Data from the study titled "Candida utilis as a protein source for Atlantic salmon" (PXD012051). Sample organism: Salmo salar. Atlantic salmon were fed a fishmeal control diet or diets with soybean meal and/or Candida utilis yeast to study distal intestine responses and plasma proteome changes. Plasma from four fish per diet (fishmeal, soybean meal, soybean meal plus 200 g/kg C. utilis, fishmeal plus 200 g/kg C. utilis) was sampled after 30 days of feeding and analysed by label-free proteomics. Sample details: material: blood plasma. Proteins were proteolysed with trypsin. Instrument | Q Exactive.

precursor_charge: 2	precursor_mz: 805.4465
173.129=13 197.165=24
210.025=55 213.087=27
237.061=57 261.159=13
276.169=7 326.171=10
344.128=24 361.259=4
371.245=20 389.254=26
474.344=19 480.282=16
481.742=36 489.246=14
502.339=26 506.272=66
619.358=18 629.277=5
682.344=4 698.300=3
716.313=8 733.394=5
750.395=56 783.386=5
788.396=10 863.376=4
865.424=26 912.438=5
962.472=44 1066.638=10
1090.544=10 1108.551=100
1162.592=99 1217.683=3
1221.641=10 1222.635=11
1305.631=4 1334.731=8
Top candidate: KFIIPVETSDSFVK (firm)
Mass error: +1.3 ppm
Intensity explained: 31%
Observed mass: 1608.878 Da
Residues the ladder does not order: K1-F2, P5-V6, S9-D10, S11-K14
Peak labels:
mz,ion
276.17,b2
326.17,PVE internal
361.26,a3
371.25,b3-H2O
389.25,b3
474.34,a4
480.28,y4
502.34,b4
629.28,PVETSD internal
682.34,y6
783.39,y7
912.44,y8
1090.54,y10-H2O
1108.55,y10
1221.64,y11
1222.64,y11 isotope
1334.73,y12